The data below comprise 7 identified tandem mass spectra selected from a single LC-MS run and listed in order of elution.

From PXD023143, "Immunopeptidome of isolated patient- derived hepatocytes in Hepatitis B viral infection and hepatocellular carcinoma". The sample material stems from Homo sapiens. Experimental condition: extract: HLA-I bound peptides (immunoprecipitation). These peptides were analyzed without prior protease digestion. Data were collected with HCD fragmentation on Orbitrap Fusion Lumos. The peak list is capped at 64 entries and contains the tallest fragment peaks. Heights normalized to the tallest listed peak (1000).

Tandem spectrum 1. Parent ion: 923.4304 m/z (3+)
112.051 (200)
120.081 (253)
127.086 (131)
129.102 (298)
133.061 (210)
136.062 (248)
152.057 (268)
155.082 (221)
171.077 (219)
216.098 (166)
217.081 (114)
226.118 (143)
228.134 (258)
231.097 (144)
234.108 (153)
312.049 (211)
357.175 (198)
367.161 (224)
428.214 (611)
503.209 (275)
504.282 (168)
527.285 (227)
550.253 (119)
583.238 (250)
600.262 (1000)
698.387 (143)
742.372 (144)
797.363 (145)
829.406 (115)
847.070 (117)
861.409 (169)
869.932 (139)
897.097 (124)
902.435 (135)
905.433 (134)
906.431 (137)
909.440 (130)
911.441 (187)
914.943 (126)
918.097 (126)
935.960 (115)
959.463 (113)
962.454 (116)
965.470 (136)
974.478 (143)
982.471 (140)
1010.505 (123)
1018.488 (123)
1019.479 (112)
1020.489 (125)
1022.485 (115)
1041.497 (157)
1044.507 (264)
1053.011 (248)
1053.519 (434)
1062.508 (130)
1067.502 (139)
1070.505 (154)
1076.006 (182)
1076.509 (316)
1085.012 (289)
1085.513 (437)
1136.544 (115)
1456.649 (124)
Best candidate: TEIM(+15.99)NQREQFYHKVNFSPPGDTN (fairly confident, 90%)
Molecular formula: C120H178N34O40S
Calculated mass: 2767.2660 Da
Bond coverage: 10 of 22
Fragment matches:
112.051 (200) (unknown)
120.081 (253) (imm(F))
127.086 (131) (unknown)
129.102 (298) (unknown)
133.061 (210) (y1)
136.062 (248) (unknown)
152.057 (268) (unknown)
155.082 (221) (unknown)
171.077 (219) (unknown)
216.098 (166) (y2-H2O)
217.081 (114) (y2-NH3)
226.118 (143) (unknown)
228.134 (258) (unknown)
231.097 (144) (b2)
234.108 (153) (y2)
312.049 (211) (unknown)
357.175 (198) (unknown)
367.161 (224) (internal-PPGD)
428.214 (611) (unknown)
503.209 (275) (y5)
504.282 (168) (unknown)
527.285 (227) (unknown)
550.253 (119) (unknown)
583.238 (250) (y6-NH3)
600.262 (1000) (y6)
698.387 (143) (unknown)
742.372 (144) (unknown)
797.363 (145) (b12++)
829.406 (115) (unknown)
847.070 (117) (unknown)
861.409 (169) (b13++)
869.932 (139) (unknown)
897.097 (124) (unknown)
902.435 (135) (b14-NH3++)
905.433 (134) (unknown)
906.431 (137) (unknown)
909.440 (130) (unknown)
911.441 (187) (unknown)
914.943 (126) (unknown)
918.097 (126) (unknown)
935.960 (115) (unknown)
959.463 (113) (unknown)
962.454 (116) (unknown)
965.470 (136) (unknown)
974.478 (143) (unknown)
982.471 (140) (unknown)
1010.505 (123) (unknown)
1018.488 (123) (y17++)
1019.479 (112) (unknown)
1020.489 (125) (unknown)
1022.485 (115) (unknown)
1041.497 (157) (b16++)
1044.507 (264) (unknown)
1053.011 (248) (unknown)
1053.519 (434) (unknown)
1062.508 (130) (unknown)
1067.502 (139) (unknown)
1070.505 (154) (unknown)
1076.006 (182) (b17-H2O++)
1076.509 (316) (b17-NH3++)
1085.012 (289) (b17++)
1085.513 (437) (b17++ 13C)
1136.544 (115) (unknown)
1456.649 (124) (b11)

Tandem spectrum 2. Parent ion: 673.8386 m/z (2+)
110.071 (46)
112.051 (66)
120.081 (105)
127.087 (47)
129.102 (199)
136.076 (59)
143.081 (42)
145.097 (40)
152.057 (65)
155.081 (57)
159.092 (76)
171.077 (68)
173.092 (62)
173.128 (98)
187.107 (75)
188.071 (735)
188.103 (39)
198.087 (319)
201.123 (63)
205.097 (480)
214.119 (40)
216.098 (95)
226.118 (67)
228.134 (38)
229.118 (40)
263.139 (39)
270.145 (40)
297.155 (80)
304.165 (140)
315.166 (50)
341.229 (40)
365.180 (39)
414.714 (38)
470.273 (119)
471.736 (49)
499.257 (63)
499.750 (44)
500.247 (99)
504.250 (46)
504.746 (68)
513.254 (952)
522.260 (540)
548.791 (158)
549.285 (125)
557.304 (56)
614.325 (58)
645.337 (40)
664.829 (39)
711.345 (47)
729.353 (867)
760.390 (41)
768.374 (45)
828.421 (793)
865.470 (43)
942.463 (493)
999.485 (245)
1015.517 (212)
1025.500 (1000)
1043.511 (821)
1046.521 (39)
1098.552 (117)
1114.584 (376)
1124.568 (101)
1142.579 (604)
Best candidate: RALESGDVNTVW (confident, 99%)
Molecular formula: C58H91N17O20
Calculated mass: 1345.6626 Da
Bond coverage: 9 of 11
Fragment matches:
110.071 (46) (unknown)
112.051 (66) (unknown)
120.081 (105) (unknown)
127.087 (47) (unknown)
129.102 (199) (unknown)
136.076 (59) (unknown)
143.081 (42) (unknown)
145.097 (40) (unknown)
152.057 (65) (unknown)
155.081 (57) (unknown)
159.092 (76) (imm(W))
171.077 (68) (unknown)
173.092 (62) (unknown)
173.128 (98) (internal-TV-CO)
187.107 (75) (unknown)
188.071 (735) (unknown)
188.103 (39) (internal-NT-CO)
198.087 (319) (internal-NT-H2O)
201.123 (63) (internal-TV)
205.097 (480) (y1)
214.119 (40) (internal-VN)
216.098 (95) (internal-NT)
226.118 (67) (unknown)
228.134 (38) (unknown)
229.118 (40) (unknown)
263.139 (39) (unknown)
270.145 (40) (unknown)
297.155 (80) (internal-VNT-H2O)
304.165 (140) (y2)
315.166 (50) (internal-VNT)
341.229 (40) (b3)
365.180 (39) (b7++)
414.714 (38) (b8++)
470.273 (119) (b4)
471.736 (49) (b9++)
499.257 (63) (unknown)
499.750 (44) (unknown)
500.247 (99) (unknown)
504.250 (46) (unknown)
504.746 (68) (unknown)
513.254 (952) (b10-H2O++)
522.260 (540) (b10++)
548.791 (158) (unknown)
549.285 (125) (unknown)
557.304 (56) (b5)
614.325 (58) (b6)
645.337 (40) (unknown)
664.829 (39) (precursor-H2O++)
711.345 (47) (b7-H2O)
729.353 (867) (b7)
760.390 (41) (unknown)
768.374 (45) (unknown)
828.421 (793) (b8)
865.470 (43) (unknown)
942.463 (493) (b9)
999.485 (245) (unknown)
1015.517 (212) (a10)
1025.500 (1000) (b10-H2O)
1043.511 (821) (b10)
1046.521 (39) (unknown)
1098.552 (117) (unknown)
1114.584 (376) (a11)
1124.568 (101) (b11-H2O)
1142.579 (604) (b11)

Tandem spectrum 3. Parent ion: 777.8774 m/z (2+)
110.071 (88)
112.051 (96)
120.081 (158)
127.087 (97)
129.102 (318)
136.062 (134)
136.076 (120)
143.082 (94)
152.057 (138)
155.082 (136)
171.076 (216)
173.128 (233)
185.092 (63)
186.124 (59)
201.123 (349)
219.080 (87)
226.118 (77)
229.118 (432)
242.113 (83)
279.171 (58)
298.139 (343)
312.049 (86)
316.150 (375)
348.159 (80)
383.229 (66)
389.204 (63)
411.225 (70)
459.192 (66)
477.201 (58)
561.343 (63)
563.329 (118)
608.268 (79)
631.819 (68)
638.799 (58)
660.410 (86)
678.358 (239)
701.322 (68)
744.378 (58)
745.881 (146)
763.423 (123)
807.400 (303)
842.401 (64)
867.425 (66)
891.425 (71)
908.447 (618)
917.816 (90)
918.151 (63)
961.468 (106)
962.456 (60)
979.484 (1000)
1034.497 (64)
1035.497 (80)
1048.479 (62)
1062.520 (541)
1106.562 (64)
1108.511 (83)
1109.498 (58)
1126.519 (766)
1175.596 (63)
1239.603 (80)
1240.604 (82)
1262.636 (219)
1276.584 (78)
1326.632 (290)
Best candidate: VESIM(+15.99)ATEDRQLF (confident, 99%)
Molecular formula: C66H107N17O24S
Calculated mass: 1553.7396 Da
Bond coverage: 9 of 12
Fragment matches:
110.071 (88) (unknown)
112.051 (96) (unknown)
120.081 (158) (imm(F))
127.087 (97) (unknown)
129.102 (318) (unknown)
136.062 (134) (unknown)
136.076 (120) (unknown)
143.082 (94) (unknown)
152.057 (138) (unknown)
155.082 (136) (unknown)
171.076 (216) (unknown)
173.128 (233) (unknown)
185.092 (63) (unknown)
186.124 (59) (unknown)
201.123 (349) (a2)
219.080 (87) (internal-M(+15.99)A)
226.118 (77) (unknown)
229.118 (432) (b2)
242.113 (83) (unknown)
279.171 (58) (y2)
298.139 (343) (b3-H2O)
312.049 (86) (unknown)
316.150 (375) (b3)
348.159 (80) (internal-SIM(+15.99))
383.229 (66) (unknown)
389.204 (63) (unknown)
411.225 (70) (b4-H2O)
459.192 (66) (unknown)
477.201 (58) (internal-ESIM(+15.99))
561.343 (63) (unknown)
563.329 (118) (y4)
608.268 (79) (unknown)
631.819 (68) (unknown)
638.799 (58) (b11++)
660.410 (86) (unknown)
678.358 (239) (y5)
701.322 (68) (unknown)
744.378 (58) (unknown)
745.881 (146) (precursor-CH4SO++)
763.423 (123) (unknown)
807.400 (303) (y6)
842.401 (64) (unknown)
867.425 (66) (unknown)
891.425 (71) (y7-NH3)
908.447 (618) (y7)
917.816 (90) (unknown)
918.151 (63) (unknown)
961.468 (106) (y8-H2O)
962.456 (60) (y8-NH3)
979.484 (1000) (y8)
1034.497 (64) (unknown)
1035.497 (80) (unknown)
1048.479 (62) (unknown)
1062.520 (541) (y9-CH4SO)
1106.562 (64) (unknown)
1108.511 (83) (y9-H2O)
1109.498 (58) (y9-NH3)
1126.519 (766) (y9)
1175.596 (63) (unknown)
1239.603 (80) (y10)
1240.604 (82) (y10 13C)
1262.636 (219) (y11-CH4SO)
1276.584 (78) (b11)
1326.632 (290) (y11)

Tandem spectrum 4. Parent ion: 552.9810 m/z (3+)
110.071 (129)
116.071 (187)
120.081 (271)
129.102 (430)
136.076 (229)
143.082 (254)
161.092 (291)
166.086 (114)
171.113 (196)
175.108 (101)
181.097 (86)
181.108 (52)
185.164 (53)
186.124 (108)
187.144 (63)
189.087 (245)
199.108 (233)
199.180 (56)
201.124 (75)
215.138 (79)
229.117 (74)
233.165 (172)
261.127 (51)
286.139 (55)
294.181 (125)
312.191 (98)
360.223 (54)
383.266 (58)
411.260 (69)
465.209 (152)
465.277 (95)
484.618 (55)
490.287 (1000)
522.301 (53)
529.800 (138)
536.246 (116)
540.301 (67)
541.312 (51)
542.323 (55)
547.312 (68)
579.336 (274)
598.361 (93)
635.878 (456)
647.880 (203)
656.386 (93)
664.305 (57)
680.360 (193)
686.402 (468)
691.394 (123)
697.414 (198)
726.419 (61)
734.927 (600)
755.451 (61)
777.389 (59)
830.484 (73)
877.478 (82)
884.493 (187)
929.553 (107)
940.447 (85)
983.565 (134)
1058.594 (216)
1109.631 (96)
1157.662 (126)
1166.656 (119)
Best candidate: STPTLVEVSRNLGKVG (confident, 99%)
Molecular formula: C71H125N21O24
Calculated mass: 1655.9206 Da
Bond coverage: 10 of 15
Fragment matches:
110.071 (129) (unknown)
116.071 (187) (unknown)
120.081 (271) (unknown)
129.102 (430) (unknown)
136.076 (229) (unknown)
143.082 (254) (unknown)
161.092 (291) (a2)
166.086 (114) (unknown)
171.113 (196) (unknown)
175.108 (101) (y2)
181.097 (86) (unknown)
181.108 (52) (unknown)
185.164 (53) (unknown)
186.124 (108) (unknown)
187.144 (63) (unknown)
189.087 (245) (b2)
199.108 (233) (unknown)
199.180 (56) (unknown)
201.124 (75) (unknown)
215.138 (79) (unknown)
229.117 (74) (unknown)
233.165 (172) (unknown)
261.127 (51) (unknown)
286.139 (55) (b3)
294.181 (125) (y6++)
312.191 (98) (internal-PTL)
360.223 (54) (y4)
383.266 (58) (unknown)
411.260 (69) (internal-PTLV)
465.209 (152) (unknown)
465.277 (95) (y9++)
484.618 (55) (unknown)
490.287 (1000) (y14+++)
522.301 (53) (unknown)
529.800 (138) (y10++)
536.246 (116) (unknown)
540.301 (67) (internal-PTLVE)
541.312 (51) (unknown)
542.323 (55) (unknown)
547.312 (68) (unknown)
579.336 (274) (y11++)
598.361 (93) (unknown)
635.878 (456) (y12++)
647.880 (203) (unknown)
656.386 (93) (unknown)
664.305 (57) (unknown)
680.360 (193) (unknown)
686.402 (468) (y13++)
691.394 (123) (unknown)
697.414 (198) (unknown)
726.419 (61) (y7-NH3)
734.927 (600) (y14++)
755.451 (61) (unknown)
777.389 (59) (unknown)
830.484 (73) (y8)
877.478 (82) (unknown)
884.493 (187) (unknown)
929.553 (107) (y9)
940.447 (85) (unknown)
983.565 (134) (unknown)
1058.594 (216) (y10)
1109.631 (96) (unknown)
1157.662 (126) (y11)
1166.656 (119) (unknown)

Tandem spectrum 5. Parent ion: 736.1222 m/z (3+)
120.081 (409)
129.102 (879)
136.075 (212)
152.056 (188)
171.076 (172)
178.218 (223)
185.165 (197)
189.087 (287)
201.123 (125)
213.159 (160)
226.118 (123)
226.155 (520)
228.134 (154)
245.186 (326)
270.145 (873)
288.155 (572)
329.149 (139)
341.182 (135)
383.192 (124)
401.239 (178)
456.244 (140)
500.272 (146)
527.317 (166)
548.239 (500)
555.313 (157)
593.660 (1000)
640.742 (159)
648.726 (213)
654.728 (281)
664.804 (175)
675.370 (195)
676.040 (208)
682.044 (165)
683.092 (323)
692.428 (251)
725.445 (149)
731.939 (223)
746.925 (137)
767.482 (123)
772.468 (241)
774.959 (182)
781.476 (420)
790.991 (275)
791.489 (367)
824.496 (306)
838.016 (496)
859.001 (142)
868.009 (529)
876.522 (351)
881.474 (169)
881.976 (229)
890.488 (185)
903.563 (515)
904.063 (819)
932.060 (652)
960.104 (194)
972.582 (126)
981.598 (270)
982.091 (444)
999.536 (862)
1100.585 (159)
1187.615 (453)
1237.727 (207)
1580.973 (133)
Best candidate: TSVLPKPALVASRVEVSKVLI (fairly confident, 90%)
Molecular formula: C101H180N26O28
Calculated mass: 2205.3460 Da
Bond coverage: 9 of 20
Fragment matches:
120.081 (409) (unknown)
129.102 (879) (unknown)
136.075 (212) (unknown)
152.056 (188) (unknown)
171.076 (172) (b2-H2O)
178.218 (223) (unknown)
185.165 (197) (unknown)
189.087 (287) (b2)
201.123 (125) (unknown)
213.159 (160) (unknown)
226.118 (123) (unknown)
226.155 (520) (unknown)
228.134 (154) (unknown)
245.186 (326) (y2)
270.145 (873) (b3-H2O)
288.155 (572) (b3)
329.149 (139) (unknown)
341.182 (135) (unknown)
383.192 (124) (unknown)
401.239 (178) (b4)
456.244 (140) (unknown)
500.272 (146) (unknown)
527.317 (166) (unknown)
548.239 (500) (unknown)
555.313 (157) (unknown)
593.660 (1000) (unknown)
640.742 (159) (unknown)
648.726 (213) (unknown)
654.728 (281) (unknown)
664.804 (175) (unknown)
675.370 (195) (unknown)
676.040 (208) (unknown)
682.044 (165) (unknown)
683.092 (323) (unknown)
692.428 (251) (unknown)
725.445 (149) (unknown)
731.939 (223) (unknown)
746.925 (137) (unknown)
767.482 (123) (unknown)
772.468 (241) (unknown)
774.959 (182) (b15++)
781.476 (420) (unknown)
790.991 (275) (y15++)
791.489 (367) (y15++ 13C)
824.496 (306) (b16++)
838.016 (496) (unknown)
859.001 (142) (b17-H2O++)
868.009 (529) (b17++)
876.522 (351) (unknown)
881.474 (169) (unknown)
881.976 (229) (unknown)
890.488 (185) (unknown)
903.563 (515) (y17++)
904.063 (819) (y17++ 13C)
932.060 (652) (b18++)
960.104 (194) (y18++)
972.582 (126) (b19-H2O++)
981.598 (270) (b19++)
982.091 (444) (b19++ 13C)
999.536 (862) (unknown)
1100.585 (159) (unknown)
1187.615 (453) (unknown)
1237.727 (207) (unknown)
1580.973 (133) (y15)

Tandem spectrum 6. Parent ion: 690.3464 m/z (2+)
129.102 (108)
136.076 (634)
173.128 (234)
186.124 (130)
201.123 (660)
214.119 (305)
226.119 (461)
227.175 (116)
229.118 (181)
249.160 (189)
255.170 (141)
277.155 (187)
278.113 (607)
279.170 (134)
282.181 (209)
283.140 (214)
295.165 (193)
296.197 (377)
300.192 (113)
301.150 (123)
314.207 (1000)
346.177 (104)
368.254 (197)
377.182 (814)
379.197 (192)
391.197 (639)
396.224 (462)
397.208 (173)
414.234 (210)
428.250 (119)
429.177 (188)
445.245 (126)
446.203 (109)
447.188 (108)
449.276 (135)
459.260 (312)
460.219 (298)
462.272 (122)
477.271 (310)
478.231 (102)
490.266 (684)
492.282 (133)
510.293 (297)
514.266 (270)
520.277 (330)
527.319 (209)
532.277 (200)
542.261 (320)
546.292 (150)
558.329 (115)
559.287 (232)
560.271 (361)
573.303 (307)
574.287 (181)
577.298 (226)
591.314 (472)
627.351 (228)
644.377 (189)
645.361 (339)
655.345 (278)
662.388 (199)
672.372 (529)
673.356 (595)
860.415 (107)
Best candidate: VEVNEAFAPQYL (fairly confident, 90%)
Molecular formula: C64H94N14O20
Calculated mass: 1378.6769 Da
Bond coverage: 4 of 11
Fragment matches:
129.102 (108) (unknown)
136.076 (634) (imm(Y))
173.128 (234) (unknown)
186.124 (130) (unknown)
201.123 (660) (a2)
214.119 (305) (unknown)
226.119 (461) (unknown)
227.175 (116) (unknown)
229.118 (181) (b2)
249.160 (189) (unknown)
255.170 (141) (unknown)
277.155 (187) (y2-H2O)
278.113 (607) (unknown)
279.170 (134) (unknown)
282.181 (209) (unknown)
283.140 (214) (unknown)
295.165 (193) (y2)
296.197 (377) (unknown)
300.192 (113) (a3)
301.150 (123) (unknown)
314.207 (1000) (unknown)
346.177 (104) (unknown)
368.254 (197) (unknown)
377.182 (814) (unknown)
379.197 (192) (unknown)
391.197 (639) (unknown)
396.224 (462) (unknown)
397.208 (173) (unknown)
414.234 (210) (unknown)
428.250 (119) (unknown)
429.177 (188) (unknown)
445.245 (126) (unknown)
446.203 (109) (unknown)
447.188 (108) (unknown)
449.276 (135) (unknown)
459.260 (312) (unknown)
460.219 (298) (unknown)
462.272 (122) (unknown)
477.271 (310) (unknown)
478.231 (102) (unknown)
490.266 (684) (unknown)
492.282 (133) (unknown)
510.293 (297) (unknown)
514.266 (270) (unknown)
520.277 (330) (y4)
527.319 (209) (unknown)
532.277 (200) (unknown)
542.261 (320) (unknown)
546.292 (150) (unknown)
558.329 (115) (unknown)
559.287 (232) (unknown)
560.271 (361) (unknown)
573.303 (307) (unknown)
574.287 (181) (y5-NH3)
577.298 (226) (unknown)
591.314 (472) (y5)
627.351 (228) (unknown)
644.377 (189) (unknown)
645.361 (339) (unknown)
655.345 (278) (unknown)
662.388 (199) (unknown)
672.372 (529) (unknown)
673.356 (595) (unknown)
860.415 (107) (b8)

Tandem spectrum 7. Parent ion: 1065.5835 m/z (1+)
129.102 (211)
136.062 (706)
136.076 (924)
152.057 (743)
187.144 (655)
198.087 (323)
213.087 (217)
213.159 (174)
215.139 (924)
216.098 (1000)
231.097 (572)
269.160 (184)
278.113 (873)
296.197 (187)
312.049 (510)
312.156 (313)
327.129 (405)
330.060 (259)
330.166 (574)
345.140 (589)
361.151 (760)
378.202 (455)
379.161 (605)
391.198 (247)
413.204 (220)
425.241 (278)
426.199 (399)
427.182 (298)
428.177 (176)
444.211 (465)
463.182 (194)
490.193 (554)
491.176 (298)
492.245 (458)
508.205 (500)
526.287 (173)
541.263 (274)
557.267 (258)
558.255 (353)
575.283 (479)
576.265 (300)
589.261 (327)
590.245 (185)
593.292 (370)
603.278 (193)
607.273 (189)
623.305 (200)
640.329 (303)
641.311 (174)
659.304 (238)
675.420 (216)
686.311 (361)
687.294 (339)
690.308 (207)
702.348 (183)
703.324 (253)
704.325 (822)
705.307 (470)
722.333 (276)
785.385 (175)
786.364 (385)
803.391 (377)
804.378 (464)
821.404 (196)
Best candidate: TLYNTEVLL (confident, 99%)
Molecular formula: C49H80N10O16
Calculated mass: 1064.5754 Da
Bond coverage: 6 of 8
Fragment matches:
129.102 (211) (unknown)
136.062 (706) (unknown)
136.076 (924) (imm(Y))
152.057 (743) (unknown)
187.144 (655) (a2)
198.087 (323) (unknown)
213.087 (217) (unknown)
213.159 (174) (unknown)
215.139 (924) (b2)
216.098 (1000) (unknown)
231.097 (572) (unknown)
269.160 (184) (unknown)
278.113 (873) (unknown)
296.197 (187) (unknown)
312.049 (510) (unknown)
312.156 (313) (internal-TEV-H2O)
327.129 (405) (internal-NTE-H2O)
330.060 (259) (unknown)
330.166 (574) (internal-TEV)
345.140 (589) (internal-NTE)
361.151 (760) (internal-YNT-H2O)
378.202 (455) (b3)
379.161 (605) (internal-YNT)
391.198 (247) (internal-LYN)
413.204 (220) (unknown)
425.241 (278) (unknown)
426.199 (399) (unknown)
427.182 (298) (unknown)
428.177 (176) (unknown)
444.211 (465) (internal-NTEV)
463.182 (194) (unknown)
490.193 (554) (unknown)
491.176 (298) (unknown)
492.245 (458) (b4)
508.205 (500) (internal-YNTE)
526.287 (173) (unknown)
541.263 (274) (unknown)
557.267 (258) (unknown)
558.255 (353) (unknown)
575.283 (479) (b5-H2O)
576.265 (300) (b5-NH3)
589.261 (327) (unknown)
590.245 (185) (unknown)
593.292 (370) (b5)
603.278 (193) (unknown)
607.273 (189) (unknown)
623.305 (200) (unknown)
640.329 (303) (unknown)
641.311 (174) (unknown)
659.304 (238) (unknown)
675.420 (216) (unknown)
686.311 (361) (unknown)
687.294 (339) (unknown)
690.308 (207) (unknown)
702.348 (183) (unknown)
703.324 (253) (unknown)
704.325 (822) (b6-H2O)
705.307 (470) (b6-NH3)
722.333 (276) (b6)
785.385 (175) (unknown)
786.364 (385) (unknown)
803.391 (377) (b7-H2O)
804.378 (464) (b7-NH3)
821.404 (196) (b7)